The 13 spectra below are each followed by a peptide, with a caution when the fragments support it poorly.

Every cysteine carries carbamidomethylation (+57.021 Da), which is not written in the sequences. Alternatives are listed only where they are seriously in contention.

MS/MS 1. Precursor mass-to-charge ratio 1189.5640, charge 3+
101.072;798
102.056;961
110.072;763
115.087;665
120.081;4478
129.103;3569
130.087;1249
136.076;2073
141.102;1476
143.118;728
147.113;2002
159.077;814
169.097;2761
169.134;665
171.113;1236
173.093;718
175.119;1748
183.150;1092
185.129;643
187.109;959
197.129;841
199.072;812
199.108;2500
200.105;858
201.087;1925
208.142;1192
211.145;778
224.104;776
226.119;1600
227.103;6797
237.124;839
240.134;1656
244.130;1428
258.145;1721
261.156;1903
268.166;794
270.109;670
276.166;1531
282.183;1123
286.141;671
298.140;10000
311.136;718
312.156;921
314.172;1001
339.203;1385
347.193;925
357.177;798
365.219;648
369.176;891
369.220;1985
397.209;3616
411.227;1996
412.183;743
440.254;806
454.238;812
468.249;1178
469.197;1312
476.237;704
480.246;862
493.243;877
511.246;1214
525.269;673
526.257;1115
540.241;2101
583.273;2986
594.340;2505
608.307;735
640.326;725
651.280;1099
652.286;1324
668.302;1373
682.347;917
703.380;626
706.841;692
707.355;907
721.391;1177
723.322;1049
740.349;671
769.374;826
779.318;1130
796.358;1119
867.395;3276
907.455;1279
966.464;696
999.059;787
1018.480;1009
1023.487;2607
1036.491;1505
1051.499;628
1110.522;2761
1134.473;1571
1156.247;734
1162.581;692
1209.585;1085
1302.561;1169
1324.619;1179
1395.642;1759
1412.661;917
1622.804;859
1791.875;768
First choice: S[Phospho]AVPRTPVYPTYTPPVRPAVTESYDTYEAEK as its M+2 isotope
ID confidence: 0.45
Also possible: SAVPRTPVY[Phospho]PTYTPPVRPAVTESYDTYEAEK as its M+2 isotope (prob. 0.25); SAVPRT[Phospho]PVYPTYTPPVRPAVTESYDTYEAEK as its M+2 isotope (prob. 0.20)
The site of the modification is ambiguous.
Protein match: Coatomer subunit delta (NCU00493, Q7RWT5) | Species: Neurospora crassa | Neutral mass: 3565.670 Da (M+2 peak)
Peak annotations, assuming the first:
129.103 y1-H2O
594.340 b6-H3PO4
136.076 Imm-Y
147.113 y1
1395.642 b12-NH3
258.145 y2-H2O
240.134 b3-H3PO4
130.087 y1-NH3
526.257 b9 2+
723.322 y6-NH3
102.056 Imm-E
347.193 y3
1412.661 b12
1156.247 prec-H3PO4 3+
476.237 y4
706.841 b12 2+
740.349 y6
1051.499 b9

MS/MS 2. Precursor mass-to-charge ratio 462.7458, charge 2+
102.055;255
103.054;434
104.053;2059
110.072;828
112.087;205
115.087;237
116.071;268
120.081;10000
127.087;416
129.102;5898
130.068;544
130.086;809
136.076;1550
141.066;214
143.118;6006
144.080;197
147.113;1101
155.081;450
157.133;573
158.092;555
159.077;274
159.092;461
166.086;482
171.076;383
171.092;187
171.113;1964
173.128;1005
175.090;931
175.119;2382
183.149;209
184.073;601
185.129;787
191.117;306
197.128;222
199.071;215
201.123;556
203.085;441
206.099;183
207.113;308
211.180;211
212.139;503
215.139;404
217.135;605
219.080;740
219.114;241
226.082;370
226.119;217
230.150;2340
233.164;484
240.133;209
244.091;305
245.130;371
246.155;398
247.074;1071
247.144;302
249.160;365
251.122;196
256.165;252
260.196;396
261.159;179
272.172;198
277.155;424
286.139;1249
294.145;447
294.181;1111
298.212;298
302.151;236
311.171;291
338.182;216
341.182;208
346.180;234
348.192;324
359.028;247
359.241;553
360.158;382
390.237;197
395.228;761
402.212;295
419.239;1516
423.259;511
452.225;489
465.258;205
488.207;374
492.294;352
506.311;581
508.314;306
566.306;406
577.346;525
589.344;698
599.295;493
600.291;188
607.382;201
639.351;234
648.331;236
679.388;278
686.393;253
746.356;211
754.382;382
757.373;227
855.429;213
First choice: GLDMITKF
ID confidence: 0.80
Neutral mass: 923.477 Da
Peak annotations:
120.081 Imm-F
143.118 a2
104.053 Imm-M
171.113 b2
286.139 b3
294.181 y2
395.228 y3
166.086 y1
277.155 y2-NH3
360.158 internal-LDM
754.382 y6
508.314 y4
311.171 y5-H2O 2+
346.180 internal-MIT
639.351 y5

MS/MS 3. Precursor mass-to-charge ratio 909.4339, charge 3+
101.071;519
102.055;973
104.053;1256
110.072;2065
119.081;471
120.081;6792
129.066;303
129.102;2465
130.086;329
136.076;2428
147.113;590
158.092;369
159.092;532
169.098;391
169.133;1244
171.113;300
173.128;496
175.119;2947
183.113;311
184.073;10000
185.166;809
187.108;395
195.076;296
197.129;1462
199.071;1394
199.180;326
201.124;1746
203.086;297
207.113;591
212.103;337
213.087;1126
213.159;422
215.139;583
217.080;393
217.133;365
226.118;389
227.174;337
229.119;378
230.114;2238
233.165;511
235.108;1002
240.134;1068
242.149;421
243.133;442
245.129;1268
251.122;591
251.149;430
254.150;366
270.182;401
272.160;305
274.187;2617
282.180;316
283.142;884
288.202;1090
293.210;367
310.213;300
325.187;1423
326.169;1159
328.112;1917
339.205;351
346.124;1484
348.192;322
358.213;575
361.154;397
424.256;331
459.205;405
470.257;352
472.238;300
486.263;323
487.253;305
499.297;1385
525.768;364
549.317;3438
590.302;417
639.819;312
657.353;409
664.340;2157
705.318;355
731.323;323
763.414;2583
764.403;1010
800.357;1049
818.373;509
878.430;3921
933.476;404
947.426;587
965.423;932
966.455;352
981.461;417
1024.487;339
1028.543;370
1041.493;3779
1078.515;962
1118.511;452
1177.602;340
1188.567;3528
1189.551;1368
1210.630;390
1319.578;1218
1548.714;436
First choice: EKVDMGASFIVTQMFYDVDNFLR as its M+1 isotope
ID confidence: 0.95
Chemical formula: C123H185N29O37S2 | Monoisotopic mass: 2724.2928 Da | Protein match: Methylenetetrahydrofolate reductase 1 (NCU07690, Q7S830) | Species: Neurospora crassa | Neutral mass: 2725.280 Da (M+1 peak)
Peak annotations:
120.081 Imm-F
878.430 y7
1041.493 y8
1188.567 y9
549.317 y4
175.119 y1
763.414 y6
136.076 Imm-Y
230.114 internal-TQ
664.340 y5
201.124 internal-VT
104.053 Imm-M
288.202 y2
240.134 b2-H2O
800.357 b8-H2O
235.108 internal-SF
102.055 a1
1078.515 b10
965.423 b9
185.166 internal-IV-CO
207.113 internal-SF-CO
947.426 b9-H2O
101.071 Imm-Q
818.373 b8
173.128 internal-VT-CO
1118.511 y19-H2O 2+
1548.714 y12
213.159 internal-IV
361.154 internal-TQM
158.092 y1-NH3
339.205 b3-H2O
1177.602 b11
1024.487 y8-NH3
212.103 internal-TQ-H2O
348.192 internal-SFI
639.819 b12 2+
183.113 internal-VT-H2O
129.066 internal-GA
472.238 b4

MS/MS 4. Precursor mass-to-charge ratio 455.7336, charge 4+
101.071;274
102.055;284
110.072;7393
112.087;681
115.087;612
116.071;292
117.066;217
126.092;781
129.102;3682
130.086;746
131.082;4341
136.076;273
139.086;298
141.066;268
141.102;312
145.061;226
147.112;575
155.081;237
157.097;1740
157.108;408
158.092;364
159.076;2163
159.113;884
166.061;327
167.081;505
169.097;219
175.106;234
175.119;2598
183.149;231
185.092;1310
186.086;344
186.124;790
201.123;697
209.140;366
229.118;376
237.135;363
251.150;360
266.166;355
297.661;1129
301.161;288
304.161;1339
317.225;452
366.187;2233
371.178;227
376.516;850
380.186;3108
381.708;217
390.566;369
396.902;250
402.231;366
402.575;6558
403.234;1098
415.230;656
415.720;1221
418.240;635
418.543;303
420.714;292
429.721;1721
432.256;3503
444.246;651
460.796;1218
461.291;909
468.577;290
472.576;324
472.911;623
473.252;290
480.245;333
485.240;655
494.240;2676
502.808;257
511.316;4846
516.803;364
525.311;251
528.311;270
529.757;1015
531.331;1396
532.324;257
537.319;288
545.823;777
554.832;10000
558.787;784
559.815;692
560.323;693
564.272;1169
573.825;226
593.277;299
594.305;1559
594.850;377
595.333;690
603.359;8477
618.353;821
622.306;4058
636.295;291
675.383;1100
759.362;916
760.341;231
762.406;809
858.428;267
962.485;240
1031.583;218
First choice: no reliable match
Neutral mass: 1818.905 Da

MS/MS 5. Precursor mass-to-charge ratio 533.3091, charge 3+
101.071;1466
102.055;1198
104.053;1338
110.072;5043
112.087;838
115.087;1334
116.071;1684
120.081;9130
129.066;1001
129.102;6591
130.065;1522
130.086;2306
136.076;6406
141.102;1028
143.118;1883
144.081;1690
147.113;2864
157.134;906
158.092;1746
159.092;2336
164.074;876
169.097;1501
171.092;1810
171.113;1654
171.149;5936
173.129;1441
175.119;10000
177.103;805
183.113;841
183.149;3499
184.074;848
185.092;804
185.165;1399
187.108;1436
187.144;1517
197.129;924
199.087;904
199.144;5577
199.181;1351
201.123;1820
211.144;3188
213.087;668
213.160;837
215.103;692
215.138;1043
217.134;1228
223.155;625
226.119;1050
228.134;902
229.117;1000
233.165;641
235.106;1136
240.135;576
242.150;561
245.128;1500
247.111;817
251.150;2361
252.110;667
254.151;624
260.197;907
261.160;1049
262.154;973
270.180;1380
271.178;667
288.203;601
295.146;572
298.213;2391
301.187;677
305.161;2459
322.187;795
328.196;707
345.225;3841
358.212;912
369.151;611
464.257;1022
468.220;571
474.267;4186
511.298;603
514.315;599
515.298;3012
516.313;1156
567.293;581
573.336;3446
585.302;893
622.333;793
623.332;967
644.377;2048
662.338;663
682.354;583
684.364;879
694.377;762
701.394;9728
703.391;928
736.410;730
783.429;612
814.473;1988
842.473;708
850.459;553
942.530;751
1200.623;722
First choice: VVVVGGGSGALGAVEGLR as its M+1 isotope
ID confidence: 0.99
Chemical formula: C69H121N21O22 | Monoisotopic mass: 1595.8995 Da | Protein match: Rubredoxin-NAD(+) reductase (NCU05850, Q7S558) | Species: Neurospora crassa | Neutral mass: 1596.905 Da (M+1 peak)
Peak annotations:
175.119 y1
701.394 y7
171.149 a2
199.144 b2
474.267 y4
345.225 y3
573.336 y5
298.213 b3
644.377 y6
814.473 y8
158.092 y1-NH3
102.055 Imm-E
228.134 internal-GAV
684.364 y7-NH3
112.087 Imm-R-NH3
942.530 y10
1200.623 y14
328.196 y3-NH3
271.178 y2-NH3
783.429 b10
288.203 y2
242.150 internal-GAL

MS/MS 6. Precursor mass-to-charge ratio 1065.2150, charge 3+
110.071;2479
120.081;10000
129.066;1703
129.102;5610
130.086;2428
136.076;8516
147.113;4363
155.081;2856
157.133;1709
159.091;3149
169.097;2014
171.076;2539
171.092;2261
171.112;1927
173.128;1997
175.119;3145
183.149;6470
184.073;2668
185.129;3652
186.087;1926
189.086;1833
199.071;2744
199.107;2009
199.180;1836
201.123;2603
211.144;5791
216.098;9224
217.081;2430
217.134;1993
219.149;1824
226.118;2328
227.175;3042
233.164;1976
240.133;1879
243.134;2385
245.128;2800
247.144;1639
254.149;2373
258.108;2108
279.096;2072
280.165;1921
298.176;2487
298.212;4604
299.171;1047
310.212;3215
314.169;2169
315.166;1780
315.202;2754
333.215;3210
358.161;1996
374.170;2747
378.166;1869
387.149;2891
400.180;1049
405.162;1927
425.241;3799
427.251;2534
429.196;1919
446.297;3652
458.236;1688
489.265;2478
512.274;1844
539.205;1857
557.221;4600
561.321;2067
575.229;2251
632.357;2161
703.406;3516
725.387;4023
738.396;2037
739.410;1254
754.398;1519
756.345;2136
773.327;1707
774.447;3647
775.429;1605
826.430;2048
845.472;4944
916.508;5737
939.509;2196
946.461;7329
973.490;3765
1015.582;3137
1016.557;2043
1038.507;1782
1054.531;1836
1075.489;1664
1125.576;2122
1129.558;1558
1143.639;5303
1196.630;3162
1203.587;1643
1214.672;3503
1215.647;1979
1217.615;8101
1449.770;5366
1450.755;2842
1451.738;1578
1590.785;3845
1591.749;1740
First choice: STSESTPTPTTPAFAATATSAAGAVAAAAADLSVK as its M+1 isotope
ID confidence: 0.90
Chemical formula: C136H222N36O52 | Monoisotopic mass: 3191.5834 Da | Protein match: Glucose-6-phosphate 1-epimerase (NCU02786, V5IRA9) | Species: Neurospora crassa | Neutral mass: 3192.623 Da (M+1 peak)
Peak annotations:
120.081 Imm-F
916.508 y10
129.102 y1-H2O
1143.639 y13
845.472 y9
147.113 y1
446.297 y4
774.447 y8
703.406 y7
1214.672 y14
333.215 y3
1015.582 y11
387.149 b4-H2O
1450.755 y32-NH3 2+
315.202 y3-H2O
171.076 b2-H2O
130.086 y1-NH3
575.229 b6-H2O
632.357 y6
258.108 b3-H2O
561.321 y5
405.162 b4
189.086 b2
315.166 internal-AATA
773.327 b8-H2O
299.171 internal-AGAV

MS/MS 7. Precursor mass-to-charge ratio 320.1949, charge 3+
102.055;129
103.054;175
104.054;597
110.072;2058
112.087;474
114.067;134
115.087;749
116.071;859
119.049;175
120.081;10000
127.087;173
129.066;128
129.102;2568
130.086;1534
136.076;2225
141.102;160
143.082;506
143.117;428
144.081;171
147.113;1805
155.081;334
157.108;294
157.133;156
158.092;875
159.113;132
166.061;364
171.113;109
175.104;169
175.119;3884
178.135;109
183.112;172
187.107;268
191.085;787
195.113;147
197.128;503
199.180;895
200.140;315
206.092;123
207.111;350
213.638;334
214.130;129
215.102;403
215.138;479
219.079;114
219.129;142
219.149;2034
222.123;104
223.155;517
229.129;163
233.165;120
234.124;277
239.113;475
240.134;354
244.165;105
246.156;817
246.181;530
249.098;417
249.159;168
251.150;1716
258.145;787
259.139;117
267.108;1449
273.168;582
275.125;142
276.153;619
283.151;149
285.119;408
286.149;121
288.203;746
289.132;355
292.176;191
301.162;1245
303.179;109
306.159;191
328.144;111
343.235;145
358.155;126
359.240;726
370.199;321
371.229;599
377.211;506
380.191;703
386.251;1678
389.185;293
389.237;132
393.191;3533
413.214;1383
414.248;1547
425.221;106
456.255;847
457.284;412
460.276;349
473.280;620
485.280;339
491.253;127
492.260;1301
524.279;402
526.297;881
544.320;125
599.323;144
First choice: RGSLANLAR as its M+1 isotope
ID confidence: 0.99
Chemical formula: C39H72N16O12 | Monoisotopic mass: 956.5516 Da | Protein match: glutamate--tRNA ligase (NCU08894, Q1K698) | Species: Neurospora crassa | Neutral mass: 957.563 Da (M+1 peak)
Peak annotations:
175.119 y1
386.251 a4
414.248 b4
301.162 b3
158.092 y1-NH3
456.255 y4-NH3
246.156 y2
359.240 y3
473.280 y4
273.168 a3
112.087 Imm-R-NH3
485.280 b5
157.108 y1-H2O
229.129 y2-NH3
283.151 b3-H2O
599.323 b6
214.130 b2
544.320 y5

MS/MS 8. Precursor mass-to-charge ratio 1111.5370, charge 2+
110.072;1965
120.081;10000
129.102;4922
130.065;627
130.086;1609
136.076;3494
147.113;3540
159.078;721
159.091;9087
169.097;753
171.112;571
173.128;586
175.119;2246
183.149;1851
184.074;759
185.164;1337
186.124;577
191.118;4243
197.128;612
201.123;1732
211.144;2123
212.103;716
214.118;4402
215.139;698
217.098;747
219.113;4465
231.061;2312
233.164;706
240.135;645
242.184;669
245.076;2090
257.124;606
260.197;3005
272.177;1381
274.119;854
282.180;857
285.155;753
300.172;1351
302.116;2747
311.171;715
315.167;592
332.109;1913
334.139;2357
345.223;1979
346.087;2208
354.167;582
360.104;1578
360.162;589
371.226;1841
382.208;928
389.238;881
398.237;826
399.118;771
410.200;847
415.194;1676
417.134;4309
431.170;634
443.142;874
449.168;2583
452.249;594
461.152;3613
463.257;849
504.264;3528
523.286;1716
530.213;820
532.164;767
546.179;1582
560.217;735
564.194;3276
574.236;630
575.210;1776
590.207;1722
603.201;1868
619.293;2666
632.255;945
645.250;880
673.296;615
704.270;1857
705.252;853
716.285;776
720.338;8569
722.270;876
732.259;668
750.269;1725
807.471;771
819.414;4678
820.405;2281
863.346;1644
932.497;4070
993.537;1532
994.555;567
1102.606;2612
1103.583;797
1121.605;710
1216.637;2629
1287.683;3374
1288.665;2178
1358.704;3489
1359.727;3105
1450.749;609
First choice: FADDDWLAANGLLVTDDEIK as its M+1 isotope
ID confidence: 0.99
Chemical formula: C99H149N23O35 | Monoisotopic mass: 2220.0586 Da | Protein match: Cystathionine beta-synthase (NCU08216, Q7S3M7) | Species: Neurospora crassa | Neutral mass: 2221.059 Da (M+1 peak)
Peak annotations:
120.081 Imm-F
159.091 Imm-W
720.338 y6
129.102 y1-H2O
819.414 y7
219.113 b2
191.118 a2
932.497 y8
461.152 internal-TDDE
147.113 y1
504.264 y4
1358.704 y13
1287.683 y12
564.194 b5
260.197 y2
302.116 internal-DW
619.293 y5
1216.637 y11
1102.606 y10
449.168 b4
334.139 b3
231.061 internal-DD
346.087 internal-DDD
245.076 internal-DE
332.109 internal-TDD
371.226 y3-H2O
201.123 internal-VT
750.269 b6
863.346 b7
130.086 y1-NH3
546.179 b5-H2O
360.104 internal-DDE
272.177 internal-WL-CO
300.172 internal-WL
389.238 y3
274.119 internal-DW-CO
398.237 internal-NGLL
532.164 internal-DDDW
285.155 internal-NGL
242.184 y2-H2O
732.259 b6-H2O
257.124 internal-AAN
173.128 internal-VT-CO
171.112 internal-GL

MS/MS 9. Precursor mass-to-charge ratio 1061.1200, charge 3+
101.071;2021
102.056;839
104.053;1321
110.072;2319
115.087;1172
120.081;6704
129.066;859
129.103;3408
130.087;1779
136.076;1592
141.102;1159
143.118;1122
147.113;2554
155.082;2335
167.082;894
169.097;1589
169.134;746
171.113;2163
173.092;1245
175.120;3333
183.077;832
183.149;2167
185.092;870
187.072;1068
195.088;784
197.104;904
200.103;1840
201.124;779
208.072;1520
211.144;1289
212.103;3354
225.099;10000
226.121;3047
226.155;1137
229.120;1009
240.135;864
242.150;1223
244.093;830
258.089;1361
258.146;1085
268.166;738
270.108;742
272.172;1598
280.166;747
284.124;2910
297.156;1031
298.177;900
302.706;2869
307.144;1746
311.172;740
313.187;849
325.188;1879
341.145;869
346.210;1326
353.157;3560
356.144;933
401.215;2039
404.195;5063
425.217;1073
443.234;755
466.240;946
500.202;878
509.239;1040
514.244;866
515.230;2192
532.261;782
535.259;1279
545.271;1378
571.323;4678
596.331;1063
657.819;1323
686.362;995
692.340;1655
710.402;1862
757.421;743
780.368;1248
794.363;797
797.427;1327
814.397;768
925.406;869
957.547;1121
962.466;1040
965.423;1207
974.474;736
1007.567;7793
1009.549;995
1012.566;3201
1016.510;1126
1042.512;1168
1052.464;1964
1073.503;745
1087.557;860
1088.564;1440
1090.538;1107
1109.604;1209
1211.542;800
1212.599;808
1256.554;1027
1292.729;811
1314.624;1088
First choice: SHQLS[Phospho]PDRAPQDPGETDETLMFDQPCK as its M+2 isotope
ID confidence: 0.90
Chemical formula: C129H200N37O51PS2 | Monoisotopic mass: 3178.3373 Da | Protein match: non-specific serine/threonine protein kinase (cpc-3, Q1K849) | Species: Neurospora crassa | Neutral mass: 3180.338 Da (M+2 peak)
Peak annotations:
225.099 b2
120.081 Imm-F
404.195 y3
353.157 b3
129.103 y1-H2O
284.124 internal-PGE
147.113 y1
110.072 Imm-H
515.230 y4-NH3
101.071 Imm-Q
130.087 y1-NH3
307.144 y2
657.819 b12-H3PO4 2+
104.053 Imm-M
535.259 b5-H3PO4
1314.624 b12-H3PO4
297.156 internal-APQ
466.240 b4
197.104 a2
500.202 internal-PGETD
925.406 y7
341.145 internal-PQD
514.244 y4-H2O
102.056 Imm-E
794.363 y6
532.261 y4
270.108 internal-DPG
974.474 b9-H3PO4

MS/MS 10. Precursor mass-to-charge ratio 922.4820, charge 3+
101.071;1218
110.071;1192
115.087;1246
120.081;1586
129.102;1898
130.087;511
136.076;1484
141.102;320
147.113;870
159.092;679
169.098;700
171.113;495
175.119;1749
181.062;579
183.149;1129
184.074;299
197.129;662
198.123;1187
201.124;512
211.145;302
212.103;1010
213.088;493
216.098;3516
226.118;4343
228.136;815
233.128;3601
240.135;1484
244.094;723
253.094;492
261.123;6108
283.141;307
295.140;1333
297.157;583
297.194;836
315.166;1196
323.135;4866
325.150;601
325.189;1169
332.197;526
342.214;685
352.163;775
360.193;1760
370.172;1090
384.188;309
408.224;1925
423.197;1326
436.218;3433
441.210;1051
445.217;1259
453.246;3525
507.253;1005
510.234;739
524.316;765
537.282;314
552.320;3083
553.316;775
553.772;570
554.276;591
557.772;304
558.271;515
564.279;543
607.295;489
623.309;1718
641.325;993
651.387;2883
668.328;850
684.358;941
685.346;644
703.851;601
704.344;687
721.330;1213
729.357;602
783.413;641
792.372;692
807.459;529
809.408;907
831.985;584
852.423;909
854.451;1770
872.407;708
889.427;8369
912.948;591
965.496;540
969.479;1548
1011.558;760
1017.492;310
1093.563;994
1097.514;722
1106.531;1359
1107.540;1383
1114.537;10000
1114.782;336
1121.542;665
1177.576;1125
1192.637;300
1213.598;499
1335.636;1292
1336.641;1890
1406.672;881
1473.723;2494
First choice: SGGPAASIPGGLQVVPYVPQPAGGNFGNR as its M+1 isotope
ID confidence: 0.99
Chemical formula: C123H190N36O37 | Monoisotopic mass: 2763.4093 Da | Protein match: KH domain RNA binding protein (NCU09237, Q7SCU3) | Species: Neurospora crassa | Neutral mass: 2764.424 Da (M+1 peak)
Peak annotations:
1114.537 y11
889.427 y9
226.118 internal-GPA
453.246 internal-PGGLQ
1473.723 y14
360.193 internal-VPY
175.119 y1
623.309 b8-H2O
120.081 Imm-F
136.076 Imm-Y
240.135 internal-PAA
423.197 b6-H2O
445.217 y9 2+
101.071 Imm-Q
721.330 y7
325.189 internal-VPQ
370.172 b5
441.210 b6
212.103 internal-GGP
1093.563 b13
641.325 b8
852.423 b11
228.136 internal-GGL
352.163 b5-H2O
510.234 b7-H2O
1097.514 y11-NH3
872.407 y9-NH3
792.372 y8
297.157 internal-QPA
965.496 b12
558.271 y11 2+ M+1
1213.598 y12
607.295 y5
1017.492 y10
283.141 internal-GGPA
557.772 y11 2+
1192.637 b14
184.074 b3-H2O

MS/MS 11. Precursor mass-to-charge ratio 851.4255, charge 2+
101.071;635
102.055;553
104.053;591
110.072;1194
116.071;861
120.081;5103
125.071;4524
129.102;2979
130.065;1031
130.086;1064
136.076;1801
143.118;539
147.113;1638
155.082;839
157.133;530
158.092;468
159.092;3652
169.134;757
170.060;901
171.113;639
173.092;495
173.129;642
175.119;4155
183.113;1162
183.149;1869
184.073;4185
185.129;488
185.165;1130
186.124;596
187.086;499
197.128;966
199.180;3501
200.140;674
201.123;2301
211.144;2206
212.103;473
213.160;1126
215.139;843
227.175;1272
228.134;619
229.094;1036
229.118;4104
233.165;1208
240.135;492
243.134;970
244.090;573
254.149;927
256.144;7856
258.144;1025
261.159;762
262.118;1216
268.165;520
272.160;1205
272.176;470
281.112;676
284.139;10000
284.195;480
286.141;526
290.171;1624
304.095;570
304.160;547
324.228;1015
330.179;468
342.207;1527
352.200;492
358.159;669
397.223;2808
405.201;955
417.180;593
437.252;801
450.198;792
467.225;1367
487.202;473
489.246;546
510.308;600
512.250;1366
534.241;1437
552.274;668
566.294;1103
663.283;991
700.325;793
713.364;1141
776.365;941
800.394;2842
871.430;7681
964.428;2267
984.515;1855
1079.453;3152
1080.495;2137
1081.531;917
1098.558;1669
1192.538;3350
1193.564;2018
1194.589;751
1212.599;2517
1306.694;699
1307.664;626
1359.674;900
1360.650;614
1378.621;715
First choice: LLPWLDGMLEEDE[Methyl]K
ID confidence: 0.90
Chemical formula: C77H120N16O25S | Monoisotopic mass: 1700.8331 Da | Protein match: Fructose-bisphosphate aldolase (fba, P53444) | Species: Neurospora crassa | Neutral mass: 1700.836 Da
Peak annotations:
159.092 Imm-W
199.180 a2
1192.538 y10
1079.453 y9
129.102 y1-H2O
964.428 y8
147.113 y1
290.171 y2
534.241 y4
227.175 b2
272.160 y2-H2O
130.086 y1-NH3
324.228 b3
663.283 y5
405.201 y3
776.365 y6
1378.621 y11
510.308 b4
104.053 Imm-M
102.055 Imm-E

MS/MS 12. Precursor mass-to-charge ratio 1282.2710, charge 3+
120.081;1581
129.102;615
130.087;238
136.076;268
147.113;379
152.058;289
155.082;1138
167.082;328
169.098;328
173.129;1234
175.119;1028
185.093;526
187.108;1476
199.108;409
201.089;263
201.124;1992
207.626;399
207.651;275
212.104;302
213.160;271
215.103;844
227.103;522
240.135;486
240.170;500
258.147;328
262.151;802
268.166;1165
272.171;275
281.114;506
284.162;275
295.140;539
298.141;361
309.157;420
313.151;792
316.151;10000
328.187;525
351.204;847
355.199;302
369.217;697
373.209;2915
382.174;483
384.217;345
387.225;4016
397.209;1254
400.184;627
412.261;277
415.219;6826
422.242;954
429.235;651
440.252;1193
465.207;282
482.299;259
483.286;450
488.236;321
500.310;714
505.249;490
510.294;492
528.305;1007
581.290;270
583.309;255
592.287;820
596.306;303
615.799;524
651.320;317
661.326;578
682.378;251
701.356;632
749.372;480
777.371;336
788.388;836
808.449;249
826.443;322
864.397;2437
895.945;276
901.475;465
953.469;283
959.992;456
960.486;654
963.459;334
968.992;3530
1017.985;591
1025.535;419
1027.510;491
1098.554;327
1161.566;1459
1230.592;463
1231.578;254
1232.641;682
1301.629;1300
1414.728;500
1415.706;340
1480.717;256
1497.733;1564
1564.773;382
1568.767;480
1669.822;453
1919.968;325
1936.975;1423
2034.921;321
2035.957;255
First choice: GPLFGPSGINTSNNGAFSPSQSTLLAS[Phospho]PTVSNASGWSR as its M+1 isotope
ID confidence: 0.90
Chemical formula: C163H252N47O59P | Monoisotopic mass: 3842.7901 Da | Protein match: C2H2 transcription factor (NCU05064, Q7RXC0) | Species: Neurospora crassa | Neutral mass: 3843.791 Da (M+1 peak)
Peak annotations:
864.397 y8
120.081 Imm-F
1161.566 y11
1301.629 y13-H3PO4
268.166 b3
155.082 b2
175.119 y1
592.287 y5
262.151 y2
615.799 y12-H3PO4 2+
240.170 a3
1414.728 y14-H3PO4
505.249 y4
1230.592 y12-H3PO4
777.371 y7
963.459 y9
826.443 b9
651.320 y13-H3PO4 2+
581.290 y11 2+
808.449 b9-H2O

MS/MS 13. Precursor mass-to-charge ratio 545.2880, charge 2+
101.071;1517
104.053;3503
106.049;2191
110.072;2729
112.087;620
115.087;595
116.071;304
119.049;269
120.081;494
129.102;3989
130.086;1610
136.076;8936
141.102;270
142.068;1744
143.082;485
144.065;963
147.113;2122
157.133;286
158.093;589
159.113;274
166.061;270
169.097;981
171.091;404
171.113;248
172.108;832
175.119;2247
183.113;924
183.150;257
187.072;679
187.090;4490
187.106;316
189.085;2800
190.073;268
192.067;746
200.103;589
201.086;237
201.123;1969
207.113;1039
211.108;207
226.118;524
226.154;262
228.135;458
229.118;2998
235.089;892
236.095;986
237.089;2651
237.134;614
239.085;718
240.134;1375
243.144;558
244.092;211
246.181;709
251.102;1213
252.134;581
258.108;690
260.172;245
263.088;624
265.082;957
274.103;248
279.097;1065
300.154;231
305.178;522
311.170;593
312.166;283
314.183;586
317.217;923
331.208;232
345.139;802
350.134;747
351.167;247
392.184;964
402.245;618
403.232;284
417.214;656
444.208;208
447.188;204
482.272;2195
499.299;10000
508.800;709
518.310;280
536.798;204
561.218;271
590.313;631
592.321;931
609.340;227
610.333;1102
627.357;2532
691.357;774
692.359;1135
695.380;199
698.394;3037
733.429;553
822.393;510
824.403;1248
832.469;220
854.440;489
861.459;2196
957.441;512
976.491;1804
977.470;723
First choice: IDYAQPAAAR[Methyl]
ID confidence: 0.40
Neutral mass: 1088.561 Da
Peak annotations:
499.299 y5
136.076 Imm-Y
698.394 y7
229.118 b2
627.357 y6
861.459 y8
482.272 y5-NH3
201.123 a2
976.491 y9
101.071 Imm-Q
240.134 internal-PAA
610.333 y6-NH3
392.184 b3
172.108 y1-NH3
350.134 internal-DYA
402.245 y4
311.170 internal-PAAA
314.183 y6 2+
243.144 y2-NH3
260.172 y2
331.208 y3
211.108 b2-H2O

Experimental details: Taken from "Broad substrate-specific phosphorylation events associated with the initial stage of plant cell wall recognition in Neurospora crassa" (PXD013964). The specimen is from Neurospora crassa. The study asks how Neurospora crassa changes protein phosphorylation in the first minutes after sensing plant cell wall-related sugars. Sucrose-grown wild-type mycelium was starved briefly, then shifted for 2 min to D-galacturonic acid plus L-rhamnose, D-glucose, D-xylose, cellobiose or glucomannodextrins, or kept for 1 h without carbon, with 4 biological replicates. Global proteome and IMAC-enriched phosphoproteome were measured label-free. Digestion: trypsin. Analysis was carried out on Q Exactive.